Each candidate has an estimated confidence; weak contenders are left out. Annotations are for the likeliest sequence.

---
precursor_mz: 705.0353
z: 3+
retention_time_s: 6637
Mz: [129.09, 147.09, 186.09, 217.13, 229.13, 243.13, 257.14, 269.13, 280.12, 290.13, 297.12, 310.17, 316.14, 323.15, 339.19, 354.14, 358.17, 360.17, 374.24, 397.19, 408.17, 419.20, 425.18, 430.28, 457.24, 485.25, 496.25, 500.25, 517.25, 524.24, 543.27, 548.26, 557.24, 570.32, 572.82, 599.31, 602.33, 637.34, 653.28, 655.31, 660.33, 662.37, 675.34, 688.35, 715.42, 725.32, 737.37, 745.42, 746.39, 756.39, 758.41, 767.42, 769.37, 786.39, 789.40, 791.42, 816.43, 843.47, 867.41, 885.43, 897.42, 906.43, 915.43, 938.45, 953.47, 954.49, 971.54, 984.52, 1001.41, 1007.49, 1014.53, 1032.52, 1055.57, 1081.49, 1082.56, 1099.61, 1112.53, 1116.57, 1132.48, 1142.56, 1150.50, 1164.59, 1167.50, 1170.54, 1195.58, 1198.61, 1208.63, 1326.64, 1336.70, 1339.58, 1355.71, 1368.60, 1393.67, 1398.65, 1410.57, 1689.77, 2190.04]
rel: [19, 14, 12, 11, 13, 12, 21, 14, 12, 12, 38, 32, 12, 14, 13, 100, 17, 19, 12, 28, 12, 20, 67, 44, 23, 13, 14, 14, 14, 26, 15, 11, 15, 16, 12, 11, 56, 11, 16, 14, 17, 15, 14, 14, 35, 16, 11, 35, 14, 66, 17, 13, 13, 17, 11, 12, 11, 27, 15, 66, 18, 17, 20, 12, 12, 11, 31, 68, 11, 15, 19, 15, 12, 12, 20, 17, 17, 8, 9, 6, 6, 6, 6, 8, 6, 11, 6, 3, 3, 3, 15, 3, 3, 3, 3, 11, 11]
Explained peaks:
430.28  y4
602.33  y6
715.42  y7
843.47  y8
971.54  y9
1007.49  y19++
786.39  b8
915.43  b9
1014.53  b10
1142.56  b11
129.09  y2-NH3++
954.49  y9-NH3
1082.56  y10-NH3
655.31  b7-H2O
769.37  b8-NH3
897.42  b9-H2O
Candidate: VQGADTTLEVQQQLGDGVVR (90%)
Elemental formula: C88H149N27O33
Backbone bonds with an ion: 9 of 19
Observed mass: 2112.084 Da

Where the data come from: Sediment microbial proteins extracted, stacking SDS-PAGE gel, in-gel trypsin digestion, C18 StageTip desalting, nanoLC C18 (75 µm x 15 cm) on TripleTOF 5600, searched against site metagenomes. Protease used: trypsin. The instrument in this experiment was TripleTOF 5600.